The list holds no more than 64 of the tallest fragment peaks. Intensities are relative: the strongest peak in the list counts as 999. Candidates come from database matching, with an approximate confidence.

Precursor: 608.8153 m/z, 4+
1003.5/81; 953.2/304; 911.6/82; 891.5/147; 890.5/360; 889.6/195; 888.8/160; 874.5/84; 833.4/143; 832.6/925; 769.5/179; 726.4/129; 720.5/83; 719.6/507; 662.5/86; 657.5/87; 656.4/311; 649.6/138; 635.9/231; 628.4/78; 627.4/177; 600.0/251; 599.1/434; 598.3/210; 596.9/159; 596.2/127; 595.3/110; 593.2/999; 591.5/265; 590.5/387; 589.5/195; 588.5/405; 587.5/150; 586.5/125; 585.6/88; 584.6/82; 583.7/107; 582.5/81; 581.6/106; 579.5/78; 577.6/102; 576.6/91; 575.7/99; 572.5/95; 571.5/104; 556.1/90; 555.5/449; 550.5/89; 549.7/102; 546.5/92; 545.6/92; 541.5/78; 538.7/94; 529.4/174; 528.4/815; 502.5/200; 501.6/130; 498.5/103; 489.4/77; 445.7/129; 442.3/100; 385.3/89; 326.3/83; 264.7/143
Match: HYGLTPLGHFTVNPEIQPGAQR (probable)
Chemical formula: C110H166N32O31
Calculated monoisotopic mass: 2431.2397 Da
Cleavages seen: 5 of 21
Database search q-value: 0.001
Neutral mass: 2431.232 Da
Order not shown by the fragments: H1-V12, P14-E15, P18-R22
Peaks accounted for: 528.4: y5 | 656.4: y6 | 769.5: y7 | 498.5: y9^2+ | 662.5: b12^2+ | 719.6: b13^2+ | 832.6: b15^2+ | 593.2: b16^3+ | 953.2: b17^2+ | 555.5: b15^3+ or y10^2+ | 529.4: y5 iso1 | 657.5: y6 iso1

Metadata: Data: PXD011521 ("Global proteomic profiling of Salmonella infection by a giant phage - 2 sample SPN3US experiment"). Digestion enzyme: trypsin. Source instrument: LTQ Orbitrap Velos. Expect fragment mass errors of up to 0.5 m/z.